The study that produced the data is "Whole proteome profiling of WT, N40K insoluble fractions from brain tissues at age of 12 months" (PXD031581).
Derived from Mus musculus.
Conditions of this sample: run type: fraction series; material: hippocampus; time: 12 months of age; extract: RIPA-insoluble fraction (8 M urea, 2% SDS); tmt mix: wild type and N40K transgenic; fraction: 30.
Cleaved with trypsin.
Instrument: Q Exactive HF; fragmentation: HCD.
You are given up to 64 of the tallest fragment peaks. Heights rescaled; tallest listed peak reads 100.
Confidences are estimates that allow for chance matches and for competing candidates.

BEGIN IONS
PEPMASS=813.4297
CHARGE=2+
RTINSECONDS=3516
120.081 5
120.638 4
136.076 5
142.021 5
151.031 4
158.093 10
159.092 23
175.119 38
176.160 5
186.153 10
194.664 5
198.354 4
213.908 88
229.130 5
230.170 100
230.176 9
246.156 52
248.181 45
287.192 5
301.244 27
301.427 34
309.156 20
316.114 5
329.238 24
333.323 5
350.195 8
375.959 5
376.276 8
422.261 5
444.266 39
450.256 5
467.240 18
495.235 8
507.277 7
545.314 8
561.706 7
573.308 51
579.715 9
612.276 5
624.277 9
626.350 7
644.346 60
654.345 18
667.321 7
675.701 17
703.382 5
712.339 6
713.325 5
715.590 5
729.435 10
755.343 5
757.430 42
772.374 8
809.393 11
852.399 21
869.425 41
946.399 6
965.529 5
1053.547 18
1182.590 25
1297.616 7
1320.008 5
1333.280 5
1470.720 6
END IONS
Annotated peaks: 175.119: y1; 246.156: y2; 772.374: y6; 869.425: y7; 1053.547: y9; 1182.590: y10; 1297.616: y11; 329.238: b1; 444.266: b2; 573.308: b3; 644.346: b4; 757.430: b5; 158.093: y1-NH3; 229.130: y2-NH3; 755.343: y6-NH3; 852.399: y7-NH3; 301.244: a1; 545.314: a3; 729.435: a5; 309.156: internal-PPN; 316.114: internal-DEA; 495.235: internal-PPNW; 624.277: internal-PPNWE; 159.092: Imm-W; 230.170: intact tag
Candidate peptides:
* [+229.1629]-VDEALPPNWEAR, probability 0.99
PTMs: a TMT 6/10/11-plex tag on the N-terminus | Elemental formula: C70[13C]4H113N18[15N]O22 | Error: +2.2 ppm | Bond coverage: 8 of 11 | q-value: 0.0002 | Source protein: E3 ubiquitin-protein ligase HECW2 (Hecw2, Q6I6G8) | Neutral mass: 1624.845 Da | Order taken from the database: P7-E10